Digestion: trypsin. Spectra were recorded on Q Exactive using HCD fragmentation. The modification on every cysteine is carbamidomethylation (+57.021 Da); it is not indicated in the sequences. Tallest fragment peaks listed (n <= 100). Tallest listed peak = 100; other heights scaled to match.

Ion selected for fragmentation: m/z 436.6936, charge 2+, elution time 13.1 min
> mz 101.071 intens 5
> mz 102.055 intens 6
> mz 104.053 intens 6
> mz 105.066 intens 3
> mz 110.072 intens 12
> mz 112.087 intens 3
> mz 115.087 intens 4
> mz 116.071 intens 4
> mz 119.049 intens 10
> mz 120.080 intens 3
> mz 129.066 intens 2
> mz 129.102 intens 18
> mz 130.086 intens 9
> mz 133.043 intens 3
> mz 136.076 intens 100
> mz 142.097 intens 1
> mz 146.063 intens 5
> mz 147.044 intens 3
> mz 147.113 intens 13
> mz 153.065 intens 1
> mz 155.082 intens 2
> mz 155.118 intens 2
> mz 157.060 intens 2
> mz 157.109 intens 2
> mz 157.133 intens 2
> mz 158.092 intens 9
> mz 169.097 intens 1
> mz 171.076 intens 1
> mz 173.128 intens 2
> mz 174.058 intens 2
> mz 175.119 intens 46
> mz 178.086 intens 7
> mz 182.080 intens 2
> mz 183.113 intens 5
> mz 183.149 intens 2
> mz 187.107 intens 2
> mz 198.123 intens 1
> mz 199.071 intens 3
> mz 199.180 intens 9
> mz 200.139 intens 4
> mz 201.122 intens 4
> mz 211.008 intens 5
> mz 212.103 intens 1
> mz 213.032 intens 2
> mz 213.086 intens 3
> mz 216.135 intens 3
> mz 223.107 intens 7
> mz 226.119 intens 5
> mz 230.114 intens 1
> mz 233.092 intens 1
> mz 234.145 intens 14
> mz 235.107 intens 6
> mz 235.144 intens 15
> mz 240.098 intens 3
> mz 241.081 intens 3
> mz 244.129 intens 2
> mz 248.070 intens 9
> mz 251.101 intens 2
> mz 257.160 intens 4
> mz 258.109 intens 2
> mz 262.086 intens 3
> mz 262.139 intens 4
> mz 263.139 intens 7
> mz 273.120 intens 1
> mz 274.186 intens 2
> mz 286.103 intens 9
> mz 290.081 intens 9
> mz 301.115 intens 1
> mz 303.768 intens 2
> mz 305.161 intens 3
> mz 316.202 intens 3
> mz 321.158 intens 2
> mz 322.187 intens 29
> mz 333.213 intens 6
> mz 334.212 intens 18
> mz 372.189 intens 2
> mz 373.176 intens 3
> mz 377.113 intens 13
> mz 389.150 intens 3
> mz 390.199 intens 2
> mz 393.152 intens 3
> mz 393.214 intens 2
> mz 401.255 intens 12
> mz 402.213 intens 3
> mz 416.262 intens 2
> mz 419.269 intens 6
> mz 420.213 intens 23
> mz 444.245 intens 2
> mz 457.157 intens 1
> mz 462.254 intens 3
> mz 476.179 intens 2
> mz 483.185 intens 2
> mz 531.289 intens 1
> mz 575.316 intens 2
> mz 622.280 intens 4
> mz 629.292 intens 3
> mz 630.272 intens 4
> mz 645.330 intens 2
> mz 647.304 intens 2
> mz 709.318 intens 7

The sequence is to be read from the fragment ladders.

Neutral mass 871.373 Da (precursor m/z 436.6936, 2+).

Here is the y series, read from the C-terminus and starting from water plus a proton (19.018):
y1 147.113: +128.095 = K
y2 234.145: +87.032 = S
y3 333.213: +99.068 = V
y4 462.254: +129.041 = E
y5 622.280: +160.026 = C(+57.02)
y6 709.318: +87.038 = S
Final y -> MH+: 163.06 = Y

Matched peptide: YSCEVSK. Calculated mass: 871.375 Da.

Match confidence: confident, 99%
Assigned peaks:
136.076 → Y immonium
129.102 → y1-18
234.145 → y2
377.113 → int(SCE)
147.113 → y1
130.086 → y1-17
223.107 → a2
709.318 → y6
102.055 → E immonium
333.213 → y3
622.280 → y5
216.135 → y2-18
462.254 → y4
389.150 → int(CEV)
133.043 → C(cam) immonium
251.101 → b2
476.179 → int(SCEV)
444.245 → y4-18
233.092 → b2-18